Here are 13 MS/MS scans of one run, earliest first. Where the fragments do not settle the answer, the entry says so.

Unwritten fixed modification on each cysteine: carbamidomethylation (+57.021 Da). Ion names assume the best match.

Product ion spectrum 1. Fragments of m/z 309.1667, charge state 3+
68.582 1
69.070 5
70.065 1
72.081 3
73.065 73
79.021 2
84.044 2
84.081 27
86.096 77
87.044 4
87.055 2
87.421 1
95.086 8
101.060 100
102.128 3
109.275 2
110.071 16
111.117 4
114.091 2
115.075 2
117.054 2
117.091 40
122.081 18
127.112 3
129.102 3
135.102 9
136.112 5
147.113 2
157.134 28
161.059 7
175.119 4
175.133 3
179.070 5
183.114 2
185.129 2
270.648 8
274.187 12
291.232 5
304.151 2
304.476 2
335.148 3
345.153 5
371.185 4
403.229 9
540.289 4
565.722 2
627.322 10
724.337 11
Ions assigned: y1 +R 175.119, y2 +V 274.187, y3 +E 403.229, y4 +H 540.289, y4++ 270.648, y5 +S 627.322, y6++ +N 371.185, b2 +AL 185.129, y6-NH3 724.337, a2 157.134, imm(V) 72.081, imm(E-H2O) 84.044, imm(L/I) 86.096, imm(N) 87.055, imm(H) 110.071
Proposed sequence: ALNSHEVR
Reliability: 99%
Also possible: n/a
Error: +0.6 ppm

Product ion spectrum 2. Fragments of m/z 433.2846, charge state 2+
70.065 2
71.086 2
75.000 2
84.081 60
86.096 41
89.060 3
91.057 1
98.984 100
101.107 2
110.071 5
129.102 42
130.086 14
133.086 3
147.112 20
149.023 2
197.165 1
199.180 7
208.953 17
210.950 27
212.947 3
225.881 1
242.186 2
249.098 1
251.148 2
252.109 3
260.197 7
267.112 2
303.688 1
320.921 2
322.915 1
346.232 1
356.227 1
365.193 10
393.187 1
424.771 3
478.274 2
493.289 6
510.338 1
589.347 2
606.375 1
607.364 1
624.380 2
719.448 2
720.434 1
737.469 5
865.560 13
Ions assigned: y1 +K 147.112, y2 +L 260.197, y4 +HL 510.338, y5 +N 624.380, y6 +L 737.469, b2 +KL 242.186, b3 +N 356.227, b4 +H 493.289, b5 +L 606.375, b5++ 303.688, b6 +L 719.448, y1-H2O 129.102, y1-NH3 130.086, y5-NH3 607.364, y6-NH3 720.434, b5-NH3 589.347, a1 101.107, p-NH3++ 424.771, p 865.560, internal-LNH 365.193, internal-LNHL 478.274, imm(K-NH3) 84.081, imm(L/I) 86.096, imm(H) 110.071
Proposed sequence: KLNHLLK
Reliability: 99%
Also possible: n/a
Error: +0.1 ppm

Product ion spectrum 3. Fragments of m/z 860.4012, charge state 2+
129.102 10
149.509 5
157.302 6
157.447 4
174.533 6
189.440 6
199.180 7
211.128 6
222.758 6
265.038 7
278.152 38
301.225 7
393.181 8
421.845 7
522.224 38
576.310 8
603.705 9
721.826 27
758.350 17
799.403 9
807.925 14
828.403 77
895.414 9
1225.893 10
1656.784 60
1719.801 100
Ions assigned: y2 +MK 278.152, y3 +D 393.181, y4 +E 522.224, y6 +HV 758.350, y7 +H 895.414, b12++ 721.826, y1-H2O 129.102, a2 199.180, p-CH4SO++ 828.403, p 1719.801
Proposed sequence: IIEHM(ox)NAHHVEDMK
Reliability: 90%
Also possible: n/a
Error: +0.6 ppm

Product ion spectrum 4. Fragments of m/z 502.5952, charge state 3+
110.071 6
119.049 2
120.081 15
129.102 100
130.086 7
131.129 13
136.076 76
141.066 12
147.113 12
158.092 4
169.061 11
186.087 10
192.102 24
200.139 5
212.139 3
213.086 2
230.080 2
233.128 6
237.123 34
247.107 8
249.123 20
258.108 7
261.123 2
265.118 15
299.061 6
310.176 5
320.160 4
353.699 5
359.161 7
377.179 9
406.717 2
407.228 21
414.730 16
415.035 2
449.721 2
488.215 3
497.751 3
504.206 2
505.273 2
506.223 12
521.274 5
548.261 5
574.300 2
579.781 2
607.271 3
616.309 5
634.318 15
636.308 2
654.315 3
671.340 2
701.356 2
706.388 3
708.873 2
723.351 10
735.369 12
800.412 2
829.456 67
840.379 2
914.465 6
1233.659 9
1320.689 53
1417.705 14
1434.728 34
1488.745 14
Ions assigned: y1 +K 147.113, y2 +Y 310.176, y3 +P 407.228, y4 +N 521.274, y6 +GK 706.388, y6++ 353.699, y10 1233.659, y11 +S 1320.689, y12 +N 1434.728, b2 +AN 186.087, b6 671.340, y1-H2O 129.102, y1-NH3 130.086, y12-NH3 1417.705, b2-NH3 169.061, b6-NH3 654.315, b8-NH3 840.379, a2 158.092, imm(Y) 136.076
Proposed sequence: ANSLREEGKNPYK
Reliability: 99%
Also possible: n/a
Error: +0.2 ppm

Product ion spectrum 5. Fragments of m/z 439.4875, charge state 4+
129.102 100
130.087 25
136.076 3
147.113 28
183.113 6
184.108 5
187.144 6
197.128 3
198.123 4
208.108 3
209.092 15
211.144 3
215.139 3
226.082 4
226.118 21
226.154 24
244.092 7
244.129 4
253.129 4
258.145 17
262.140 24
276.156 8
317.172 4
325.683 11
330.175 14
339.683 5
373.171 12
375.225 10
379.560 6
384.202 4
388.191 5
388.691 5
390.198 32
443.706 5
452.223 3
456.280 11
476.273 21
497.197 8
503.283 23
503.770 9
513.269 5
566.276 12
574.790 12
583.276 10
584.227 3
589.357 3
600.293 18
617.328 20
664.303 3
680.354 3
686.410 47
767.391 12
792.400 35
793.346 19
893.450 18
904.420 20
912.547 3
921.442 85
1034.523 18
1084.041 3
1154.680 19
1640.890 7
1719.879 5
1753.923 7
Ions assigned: y1 +K 147.113, y2 +D 262.140, y3 +L 375.225, y4 +T 476.273, y5 +L 589.357, y6 +P 686.410, y8++ +PK 456.280, y10 +DK 1154.680, y14 1640.890, y1-H2O 129.102, y1-NH3 130.087, y2-H2O 244.129, b2-NH3 226.118, b5-NH3 584.227, b10-H2O++ 574.790
Proposed sequence: NKNEDDKPKPLTLDK
Reliability: 50%
Also possible: NKNEDDKPKPLTIDK (50%)
Mass alone cannot separate the I and L versions.

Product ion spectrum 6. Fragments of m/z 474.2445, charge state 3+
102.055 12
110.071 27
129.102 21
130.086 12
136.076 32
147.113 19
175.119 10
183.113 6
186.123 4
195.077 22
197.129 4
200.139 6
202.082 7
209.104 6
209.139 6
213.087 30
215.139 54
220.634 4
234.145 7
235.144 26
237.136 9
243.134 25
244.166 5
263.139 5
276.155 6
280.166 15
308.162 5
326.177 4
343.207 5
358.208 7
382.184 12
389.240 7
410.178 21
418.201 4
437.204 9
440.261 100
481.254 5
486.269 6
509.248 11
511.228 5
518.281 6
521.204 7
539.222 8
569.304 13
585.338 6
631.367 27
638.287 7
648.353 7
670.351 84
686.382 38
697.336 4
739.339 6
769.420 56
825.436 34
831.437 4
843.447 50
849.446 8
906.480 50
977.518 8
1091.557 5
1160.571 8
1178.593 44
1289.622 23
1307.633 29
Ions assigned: y1 +R 175.119, y3 +PA 343.207, y4 +P 440.261, y4++ 220.634, y5 +E 569.304, y6 +T 670.351, y7 +V 769.420, y8 +H 906.480, y9 +A 977.518, y10 +N 1091.557, y11 +S 1178.593, y12 +E 1307.633, b2 +LE 243.134, y11-H2O 1160.571, y12-H2O 1289.622, b8-NH3++ 418.201, a2 215.139, internal-SN 202.082, internal-AH 209.104, internal-HV-CO 209.139, internal-HV 237.136, internal-SNAH 410.178, imm(E) 102.055, imm(H) 110.071
Proposed sequence: LESNAHVTEPPAR
Reliability: 99%
Also possible: n/a
Error: +0.7 ppm

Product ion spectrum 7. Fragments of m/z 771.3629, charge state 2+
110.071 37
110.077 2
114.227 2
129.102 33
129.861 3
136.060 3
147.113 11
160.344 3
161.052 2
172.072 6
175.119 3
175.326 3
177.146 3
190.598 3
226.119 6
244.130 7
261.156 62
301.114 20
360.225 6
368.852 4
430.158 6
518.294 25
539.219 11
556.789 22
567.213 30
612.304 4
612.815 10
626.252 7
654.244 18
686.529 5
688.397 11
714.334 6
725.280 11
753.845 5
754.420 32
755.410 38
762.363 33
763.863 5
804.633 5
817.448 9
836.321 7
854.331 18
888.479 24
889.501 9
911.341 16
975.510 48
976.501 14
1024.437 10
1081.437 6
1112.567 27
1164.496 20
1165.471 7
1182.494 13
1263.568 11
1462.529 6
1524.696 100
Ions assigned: y1 +K 147.113, y2 +N 261.156, y3 +V 360.225, y5 +GT 518.294, y7 +GL 688.397, y8 +E 817.448, y9 +A 888.479, y10 +S 975.510, y11 +H 1112.567, y11++ 556.789, y14++ +GEE 714.334, b2 +NG 172.072, b3 +E 301.114, b4 +E 430.158, b5 +H 567.213, b6 +S 654.244, b7 +A 725.280, b8 +E 854.331, b9 +G 911.341, b10 +L 1024.437, b11 +G 1081.437, b12 +T 1182.494, y1-H2O 129.102, y2-NH3 244.130, y12-H2O++ 612.304, b8-H2O 836.321, b12-H2O 1164.496, b12-NH3 1165.471, b13-H2O 1263.568, a5 539.219, a6 626.252, p-H2O++ 762.363, imm(H) 110.071
Proposed sequence: NGEEHSAEGLGTVNK
Reliability: 99%
Also possible: n/a
Error: -0.3 ppm

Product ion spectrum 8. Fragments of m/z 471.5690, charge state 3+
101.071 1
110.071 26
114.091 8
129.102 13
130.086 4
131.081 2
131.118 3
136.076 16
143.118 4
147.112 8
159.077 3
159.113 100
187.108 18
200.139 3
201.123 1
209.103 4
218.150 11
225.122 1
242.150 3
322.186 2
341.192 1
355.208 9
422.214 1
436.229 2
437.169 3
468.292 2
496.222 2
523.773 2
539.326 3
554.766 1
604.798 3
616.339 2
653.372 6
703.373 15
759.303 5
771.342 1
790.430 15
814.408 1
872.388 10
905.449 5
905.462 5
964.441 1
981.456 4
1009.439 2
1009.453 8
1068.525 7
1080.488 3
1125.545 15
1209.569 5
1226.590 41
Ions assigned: y1 +K 147.112, y2 +A 218.150, y3 +H 355.208, y4 +L 468.292, y5 +A 539.326, y6 +N 653.372, y7 +H 790.430, y8 +D 905.462, y9 +Y 1068.525, y10 +G 1125.545, y11 +T 1226.590, b2 +SV 187.108, y1-H2O 129.102, y1-NH3 130.086, y2-H2O 200.139, y2-NH3 201.123, y10-NH3++ 554.766, y11-NH3 1209.569, y11-H2O++ 604.798, a2 159.113, internal-TG-CO 131.081, internal-TG 159.077, internal-HA 209.103, internal-ALH 322.186, internal-HNAL 436.229, internal-TGYD 437.169, imm(H) 110.071, imm(Y) 136.076
Proposed sequence: SVTGYDHNALHAK
Reliability: 99%
Also possible: n/a
Error: +0.5 ppm

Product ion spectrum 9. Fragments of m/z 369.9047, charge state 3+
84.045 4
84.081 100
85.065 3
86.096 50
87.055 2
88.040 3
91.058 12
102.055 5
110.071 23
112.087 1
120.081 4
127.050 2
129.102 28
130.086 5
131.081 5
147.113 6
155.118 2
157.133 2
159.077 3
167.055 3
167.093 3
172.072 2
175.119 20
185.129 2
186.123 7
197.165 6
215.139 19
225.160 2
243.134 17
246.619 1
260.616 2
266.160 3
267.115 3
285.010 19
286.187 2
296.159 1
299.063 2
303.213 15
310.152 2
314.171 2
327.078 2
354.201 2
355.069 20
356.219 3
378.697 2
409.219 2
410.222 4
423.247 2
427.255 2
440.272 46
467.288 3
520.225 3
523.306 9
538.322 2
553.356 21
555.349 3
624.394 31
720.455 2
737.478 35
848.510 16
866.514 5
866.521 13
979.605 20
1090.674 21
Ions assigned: y1 +R 175.119, y2 +K 303.213, y3 +H 440.272, y4 +L 553.356, y5 +A 624.394, y6 +L 737.478, y7 +E 866.521, y8 +L 979.605, b5 555.349, y2-NH3 286.187, y3-NH3 423.247, y6-NH3 720.455, y7-H2O 848.510, b2-NH3 225.160, b3-NH3 354.201, b4-NH3 467.288, b5-NH3 538.322, internal-LA-CO 157.133, internal-LA 185.129, internal-LE-CO 215.139, internal-LE 243.134, internal-HK 266.160, internal-ELA-H2O 296.159, internal-ELA 314.171, internal-LEL 356.219, internal-LELA 427.255, imm(E-H2O) 84.045, imm(K-NH3) 84.081, imm(L/I) 86.096, imm(E) 102.055, imm(H) 110.071, imm(R-NH3) 112.087
Proposed sequence: KLELALHKR
Reliability: 99%
Also possible: n/a
Error: -0.1 ppm

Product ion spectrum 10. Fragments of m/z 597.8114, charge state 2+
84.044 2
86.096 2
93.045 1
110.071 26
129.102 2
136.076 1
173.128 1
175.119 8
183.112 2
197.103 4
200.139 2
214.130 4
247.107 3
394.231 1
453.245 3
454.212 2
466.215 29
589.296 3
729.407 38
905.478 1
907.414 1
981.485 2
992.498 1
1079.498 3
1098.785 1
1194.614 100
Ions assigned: y1 +R 175.119, y6 729.407, y8 +HD 981.485, b2 +GR 214.130, b4 +HD 466.215, b8 907.414, b8++ 454.212, b2-NH3 197.103, p-NH3++ 589.296, p 1194.614, imm(L/I) 86.096, imm(H) 110.071
Proposed sequence: GRHDPCIAIR
Reliability: 90%
Also possible: n/a
Error: -0.4 ppm

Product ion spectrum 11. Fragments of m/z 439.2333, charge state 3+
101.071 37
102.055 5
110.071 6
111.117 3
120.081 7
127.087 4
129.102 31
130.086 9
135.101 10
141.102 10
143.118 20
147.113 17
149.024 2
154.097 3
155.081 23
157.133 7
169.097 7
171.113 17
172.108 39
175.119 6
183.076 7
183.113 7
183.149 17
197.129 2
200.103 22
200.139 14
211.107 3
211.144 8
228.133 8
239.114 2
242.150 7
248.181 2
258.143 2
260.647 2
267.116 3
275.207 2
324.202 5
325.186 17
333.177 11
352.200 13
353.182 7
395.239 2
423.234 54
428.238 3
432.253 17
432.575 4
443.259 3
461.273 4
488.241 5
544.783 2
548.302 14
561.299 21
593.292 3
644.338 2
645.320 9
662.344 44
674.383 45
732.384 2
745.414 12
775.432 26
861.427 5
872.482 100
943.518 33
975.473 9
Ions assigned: y1 +K 147.113, y2 +K 275.207, y6 732.384, y7 +E 861.427, y8 +N 975.473, y8++ 488.241, y9++ +I 544.783, b2 +IN 228.133, y1-H2O 129.102, y1-NH3 130.086, y10-NH3++ 593.292, b2-NH3 211.107, a2 200.139, imm(Q) 101.071, imm(E) 102.055
Proposed sequence: ININEEEAQKK
Reliability: 90%
Also possible: n/a
Error: +0.1 ppm
Likely co-fragmented peptide: QAGLAPLNSKGEK (3+, m/z 438.25): b2 200.103, y3 333.177, y4 461.273, y5 548.302, y6 662.344, y7 775.432, y8 872.482, y9 943.518

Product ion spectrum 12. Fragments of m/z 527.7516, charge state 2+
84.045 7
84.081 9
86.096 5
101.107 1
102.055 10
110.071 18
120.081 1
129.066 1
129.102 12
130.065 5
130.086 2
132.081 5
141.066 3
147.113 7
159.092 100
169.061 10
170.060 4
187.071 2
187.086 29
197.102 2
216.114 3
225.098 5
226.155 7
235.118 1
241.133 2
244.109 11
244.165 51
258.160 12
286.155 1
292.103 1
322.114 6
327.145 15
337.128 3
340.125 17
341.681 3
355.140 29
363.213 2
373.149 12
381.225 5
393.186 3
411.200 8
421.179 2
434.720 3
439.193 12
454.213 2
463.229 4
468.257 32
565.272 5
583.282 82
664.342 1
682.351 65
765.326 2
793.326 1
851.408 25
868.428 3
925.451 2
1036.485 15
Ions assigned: y1 +K 147.113, y2 +P 244.165, y3 +H 381.225, y4 +S 468.257, y5 +D 583.282, y6 +V 682.351, y6++ 341.681, y7 +W 868.428, y7++ 434.720, y8 +G 925.451, y8++ 463.229, b2 +EG 187.071, b3 +W 373.149, y1-H2O 129.102, y1-NH3 130.086, y2-H2O 226.155, y3-H2O 363.213, y5-H2O 565.272, y6-H2O 664.342, y7-NH3 851.408, b2-H2O 169.061, b3-H2O 355.140, b7-H2O 793.326, a1 102.055, internal-SH-CO 197.102, internal-GW-CO 216.114, internal-SH 225.098, internal-HP 235.118, internal-GW 244.109, internal-WV-CO 258.160, internal-WV 286.155, internal-DSH-H2O 322.114, internal-DSH 340.125, internal-VDSH 439.193, imm(E-H2O) 84.045, imm(K-NH3) 84.081, imm(K) 101.107, imm(H) 110.071, imm(W) 159.092
Proposed sequence: EGWVDSHPK
Reliability: 99%
Also possible: n/a
Error: +0.7 ppm

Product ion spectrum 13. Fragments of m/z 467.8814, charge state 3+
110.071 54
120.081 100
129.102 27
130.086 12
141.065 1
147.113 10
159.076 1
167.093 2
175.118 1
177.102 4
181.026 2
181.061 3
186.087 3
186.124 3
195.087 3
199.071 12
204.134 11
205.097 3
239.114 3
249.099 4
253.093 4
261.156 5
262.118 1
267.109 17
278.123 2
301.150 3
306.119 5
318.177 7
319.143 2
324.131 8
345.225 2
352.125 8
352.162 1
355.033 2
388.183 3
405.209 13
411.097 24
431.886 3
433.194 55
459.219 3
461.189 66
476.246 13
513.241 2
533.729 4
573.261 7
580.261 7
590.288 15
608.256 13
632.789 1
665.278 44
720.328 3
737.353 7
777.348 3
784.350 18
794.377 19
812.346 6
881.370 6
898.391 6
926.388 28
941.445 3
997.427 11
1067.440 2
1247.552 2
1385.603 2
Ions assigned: y1 +K 147.113, y2 +G 204.134, y3 +N 318.177, y4 +S 405.209, y5 +A 476.246, y6 +N 590.288, y7 +F 737.353, y8 +G 794.377, y9 +F 941.445, y12++ +EGH 632.789, b2 +HE 267.109, b3 +G 324.131, b4 +H 461.189, b5 +F 608.256, b6 +G 665.278, b7 +F 812.346, b8 +N 926.388, b9 +A 997.427, y1-H2O 129.102, y1-NH3 130.086, y2-H2O 186.124, y3-NH3 301.150, y4-NH3 388.183, y5-NH3 459.219, y6-NH3 573.261, y7-NH3 720.328, y8-NH3 777.348, y12-NH3 1247.552, b2-H2O 249.099, b3-H2O 306.119, b10-NH3 1067.440, b10-H2O++ 533.729, a2 239.114, a4 433.194, a5 580.261, a7 784.350, a8 898.391, internal-AS-H2O 141.065, internal-AS 159.076, internal-GH-CO 167.093, internal-FG-CO 177.102, internal-NA 186.087, internal-GH 195.087, internal-FG 205.097, internal-FN 262.118, imm(H) 110.071, imm(F) 120.081
Proposed sequence: HEGHFGFNASNGK
Reliability: 99%
Also possible: n/a
Error: +0.1 ppm

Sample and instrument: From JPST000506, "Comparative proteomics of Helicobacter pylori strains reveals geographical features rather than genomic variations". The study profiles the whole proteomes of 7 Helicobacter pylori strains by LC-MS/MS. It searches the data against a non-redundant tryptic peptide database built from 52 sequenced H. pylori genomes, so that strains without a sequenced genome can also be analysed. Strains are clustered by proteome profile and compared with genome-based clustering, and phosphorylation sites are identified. Recorded for this sample: organism: Helicobacter pylori. Proteins were cut into peptides with trypsin.